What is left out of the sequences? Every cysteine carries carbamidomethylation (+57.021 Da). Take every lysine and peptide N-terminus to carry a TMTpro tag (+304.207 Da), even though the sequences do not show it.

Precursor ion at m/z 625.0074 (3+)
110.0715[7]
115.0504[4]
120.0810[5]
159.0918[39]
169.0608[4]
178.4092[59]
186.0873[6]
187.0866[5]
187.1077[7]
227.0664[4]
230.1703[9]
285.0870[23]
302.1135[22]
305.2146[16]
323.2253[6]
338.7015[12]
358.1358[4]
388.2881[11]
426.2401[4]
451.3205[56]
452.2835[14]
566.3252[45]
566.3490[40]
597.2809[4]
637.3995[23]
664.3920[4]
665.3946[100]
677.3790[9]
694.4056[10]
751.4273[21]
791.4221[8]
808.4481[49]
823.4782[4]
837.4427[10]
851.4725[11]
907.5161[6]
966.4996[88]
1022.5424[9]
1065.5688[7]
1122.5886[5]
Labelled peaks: 115.0504 GG internal, 120.0810 imm(F), 159.0918 imm(W), 186.0873 GQ internal, 302.1135 WD internal, 305.2146 tag ion, 338.7015 y3-H2O++, 358.1358 GGQD internal, 451.3205 y1, 452.2835 b1, 566.3252 b2, 566.3490 y2, 637.3995 a3, 665.3946 b3, 677.3790 y3-NH3, 694.4056 y3, 751.4273 y4, 791.4221 y5-NH3, 808.4481 y5, 823.4782 a4, 851.4725 b4, 907.5161 y6, 966.4996 b5, 1022.5424 y7, 1065.5688 b6, 1122.5886 b7
Potential peptides:
1. FNVWDVGGQDK - very strong
Formula: C73[13C]14H131N17[15N]4O24
Monoisotopic mass: 1872.0027 Da
Precursor error: -1.2 ppm
Bonds covered: 10 of 10
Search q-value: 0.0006
Protein match: ADP-ribosylation factor 6 (ARF6, P62330)
Stretches of unproven order: none

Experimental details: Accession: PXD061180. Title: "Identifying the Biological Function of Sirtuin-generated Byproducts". Organism of origin: Homo sapiens. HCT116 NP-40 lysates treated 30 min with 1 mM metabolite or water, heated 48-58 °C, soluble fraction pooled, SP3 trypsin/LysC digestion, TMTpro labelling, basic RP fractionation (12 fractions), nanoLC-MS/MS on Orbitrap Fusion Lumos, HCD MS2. The sample: strain: HCT116; material: cell lysate; extract: soluble fraction after 48-58 °C heat gradient; multiplexed treatments: water control, O-acetyl-ADP-ribose, ADP-ribose, nicotinamide, NAD, AMP (1 mM each). Proteolysis: trypsin. These are HCD spectra acquired on Orbitrap Fusion Lumos.